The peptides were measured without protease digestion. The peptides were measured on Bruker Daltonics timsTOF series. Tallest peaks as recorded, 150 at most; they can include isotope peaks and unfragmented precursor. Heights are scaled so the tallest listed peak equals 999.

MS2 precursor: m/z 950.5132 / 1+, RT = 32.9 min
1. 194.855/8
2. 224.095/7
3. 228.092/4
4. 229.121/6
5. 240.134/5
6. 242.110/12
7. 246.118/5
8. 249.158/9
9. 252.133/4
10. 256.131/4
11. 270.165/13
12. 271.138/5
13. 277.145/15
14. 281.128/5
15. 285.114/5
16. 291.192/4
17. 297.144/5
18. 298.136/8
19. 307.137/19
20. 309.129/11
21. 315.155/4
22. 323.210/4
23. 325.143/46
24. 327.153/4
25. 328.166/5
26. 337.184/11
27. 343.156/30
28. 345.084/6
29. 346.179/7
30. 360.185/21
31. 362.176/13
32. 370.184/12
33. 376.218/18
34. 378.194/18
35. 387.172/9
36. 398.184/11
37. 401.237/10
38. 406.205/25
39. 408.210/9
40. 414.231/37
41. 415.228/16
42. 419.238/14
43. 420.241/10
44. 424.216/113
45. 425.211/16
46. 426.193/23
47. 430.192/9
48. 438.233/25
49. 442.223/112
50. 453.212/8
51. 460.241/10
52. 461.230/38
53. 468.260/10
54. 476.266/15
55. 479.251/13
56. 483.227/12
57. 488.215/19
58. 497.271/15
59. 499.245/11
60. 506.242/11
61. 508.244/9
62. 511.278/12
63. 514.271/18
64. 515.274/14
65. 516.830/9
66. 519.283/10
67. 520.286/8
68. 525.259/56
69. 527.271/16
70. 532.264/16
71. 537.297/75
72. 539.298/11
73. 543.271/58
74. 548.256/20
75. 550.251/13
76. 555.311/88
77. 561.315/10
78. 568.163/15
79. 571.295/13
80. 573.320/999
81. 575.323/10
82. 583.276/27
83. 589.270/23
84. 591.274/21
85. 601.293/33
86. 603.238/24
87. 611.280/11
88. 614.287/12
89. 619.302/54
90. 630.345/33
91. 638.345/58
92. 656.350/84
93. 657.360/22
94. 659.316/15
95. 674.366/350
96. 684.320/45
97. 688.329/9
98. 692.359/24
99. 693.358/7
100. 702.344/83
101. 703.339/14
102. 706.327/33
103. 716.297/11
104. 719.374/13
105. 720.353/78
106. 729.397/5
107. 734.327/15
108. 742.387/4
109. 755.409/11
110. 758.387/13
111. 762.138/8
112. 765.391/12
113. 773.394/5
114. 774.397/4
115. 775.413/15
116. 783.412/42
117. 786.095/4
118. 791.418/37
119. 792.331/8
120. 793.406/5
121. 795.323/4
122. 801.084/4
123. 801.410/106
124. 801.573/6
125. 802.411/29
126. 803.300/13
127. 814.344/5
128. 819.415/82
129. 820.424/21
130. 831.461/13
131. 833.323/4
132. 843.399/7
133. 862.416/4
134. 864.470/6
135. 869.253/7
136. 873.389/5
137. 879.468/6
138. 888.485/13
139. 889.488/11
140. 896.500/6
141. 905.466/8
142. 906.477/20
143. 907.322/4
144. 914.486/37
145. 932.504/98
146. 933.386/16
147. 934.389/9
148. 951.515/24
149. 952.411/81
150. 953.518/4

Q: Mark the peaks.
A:
573.320  y6+
674.366  y7+
442.223  int. PGSTV
801.410  b8-H2O+
932.504  precursor-H2O+
555.311  y6-H2O+
656.350  y7-H2O+
702.344  b7-H2O+
819.415  b8+
720.353  b7+
619.302  b6+
791.418  a8+
601.293  b6-H2O+
343.156  int. TPGS
802.411  b8-H2O+ isotope
692.359  a7+
657.360  y7-H2O+ isotope
820.424  b8+ isotope
514.271  b5-H2O+
378.194  b3+
532.264  b5+
277.145  b2+
476.266  y5+
703.339  b7-H2O+ isotope
419.238  y4+
242.110  int. PGS
401.237  y4-H2O+
249.158  a2+
693.358  a7+ isotope
256.131  int. TPG

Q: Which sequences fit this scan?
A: IYTPGSTVL [99%]

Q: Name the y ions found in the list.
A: y4, y5, y6 and y7.